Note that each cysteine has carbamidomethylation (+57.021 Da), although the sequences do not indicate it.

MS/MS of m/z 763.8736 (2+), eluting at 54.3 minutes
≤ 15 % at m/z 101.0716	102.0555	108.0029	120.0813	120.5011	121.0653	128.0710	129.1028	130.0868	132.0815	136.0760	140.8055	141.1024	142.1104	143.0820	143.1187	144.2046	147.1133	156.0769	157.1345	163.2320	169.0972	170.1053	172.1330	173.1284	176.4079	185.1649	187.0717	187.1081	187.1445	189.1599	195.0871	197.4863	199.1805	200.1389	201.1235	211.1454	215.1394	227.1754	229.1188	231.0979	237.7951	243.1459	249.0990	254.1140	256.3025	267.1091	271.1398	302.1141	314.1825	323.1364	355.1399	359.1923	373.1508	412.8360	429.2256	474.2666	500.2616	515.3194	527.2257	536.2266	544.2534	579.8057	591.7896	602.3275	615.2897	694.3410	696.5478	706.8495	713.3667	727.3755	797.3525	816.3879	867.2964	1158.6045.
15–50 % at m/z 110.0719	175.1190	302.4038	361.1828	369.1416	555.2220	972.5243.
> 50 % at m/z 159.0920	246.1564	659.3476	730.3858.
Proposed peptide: [-17.0265]-QAADWK[+114.0429]AGQLDAR
Assignment confidence: 99%
Modified residues: cyclisation to pyroglutamate on the N-terminus and a diglycine remnant of ubiquitin on K6 | Molecular formula: C65H99N21O22 | Calculated monoisotopic mass: 1525.7274 Da | Explained intensity: 61% | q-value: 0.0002 | Organism: Homo sapiens
Fragment matches:
101.0716 immonium Q
143.0820 int(AA)
159.0920 immonium W
175.1190 y1
187.0717 int(AD)
201.1235 int(LD-CO)
229.1188 int(LD)
246.1564 y2
254.1140 b3
302.1141 int(DW)
314.1825 int(K[+114.0429]A)
361.1828 y3
369.1416 b4
373.1508 int(ADW)
429.2256 int(WK[+114.0429])
474.2666 y4
500.2616 int(WK[+114.0429]A)
527.2257 a5
544.2534 int(DWK[+114.0429])
555.2220 b5
579.8057 y9²⁺
602.3275 y5
615.2897 int(ADWK[+114.0429])
659.3476 y6
730.3858 y7
797.3525 b6
972.5243 y8
1158.6045 y9

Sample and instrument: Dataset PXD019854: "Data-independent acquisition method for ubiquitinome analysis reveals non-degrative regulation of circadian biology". Sample organism: Homo sapiens. Conditions of this sample: strain: U2OS; material: cells; treatment: MG132 (proteasome inhibitor); dose: 10 µM; time: 4 h; medium: DMEM with 10% fetal bovine serum; extract: diGly (K-ε-GG) antibody enrichment; fraction: pool P1. Protease for the digest: trypsin. Setup: Q Exactive, HCD.